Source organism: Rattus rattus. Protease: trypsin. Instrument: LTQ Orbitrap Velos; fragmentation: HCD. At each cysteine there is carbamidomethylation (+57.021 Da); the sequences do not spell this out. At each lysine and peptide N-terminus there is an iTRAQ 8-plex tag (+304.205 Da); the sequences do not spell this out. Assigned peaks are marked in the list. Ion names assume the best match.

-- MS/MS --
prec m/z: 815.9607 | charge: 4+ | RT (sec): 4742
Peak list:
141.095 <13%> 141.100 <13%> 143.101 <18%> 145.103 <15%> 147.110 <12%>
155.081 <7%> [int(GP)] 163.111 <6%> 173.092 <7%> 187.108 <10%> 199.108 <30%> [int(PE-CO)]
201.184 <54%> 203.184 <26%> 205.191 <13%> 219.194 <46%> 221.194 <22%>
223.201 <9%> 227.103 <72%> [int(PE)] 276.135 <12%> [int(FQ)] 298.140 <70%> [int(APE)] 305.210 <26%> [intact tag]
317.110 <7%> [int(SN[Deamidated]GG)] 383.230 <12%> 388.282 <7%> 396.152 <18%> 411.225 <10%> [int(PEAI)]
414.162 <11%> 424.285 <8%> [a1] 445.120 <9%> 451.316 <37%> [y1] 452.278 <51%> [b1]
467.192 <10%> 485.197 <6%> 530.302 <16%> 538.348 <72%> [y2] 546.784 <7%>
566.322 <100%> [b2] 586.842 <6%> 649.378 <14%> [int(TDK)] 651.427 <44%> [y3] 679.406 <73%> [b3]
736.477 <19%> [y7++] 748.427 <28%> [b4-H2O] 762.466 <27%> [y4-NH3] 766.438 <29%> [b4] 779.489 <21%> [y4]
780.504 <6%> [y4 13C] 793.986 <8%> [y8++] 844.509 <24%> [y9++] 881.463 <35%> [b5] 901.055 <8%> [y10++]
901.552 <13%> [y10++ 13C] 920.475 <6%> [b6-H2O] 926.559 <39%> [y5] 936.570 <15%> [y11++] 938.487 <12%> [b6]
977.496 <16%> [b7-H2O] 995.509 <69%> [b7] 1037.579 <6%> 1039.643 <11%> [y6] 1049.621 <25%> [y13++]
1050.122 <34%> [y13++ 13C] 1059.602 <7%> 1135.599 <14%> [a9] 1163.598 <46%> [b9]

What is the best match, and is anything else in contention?
FNISN[Deamidated]GGPAPEAITDKIFQISK
Probability correct: 0.99

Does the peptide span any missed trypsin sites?
Yes; the enzyme missed 1, after K16.

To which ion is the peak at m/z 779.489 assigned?
That peak, m/z 779.489, is y4: the last 4 residues (QISK), charge 1+.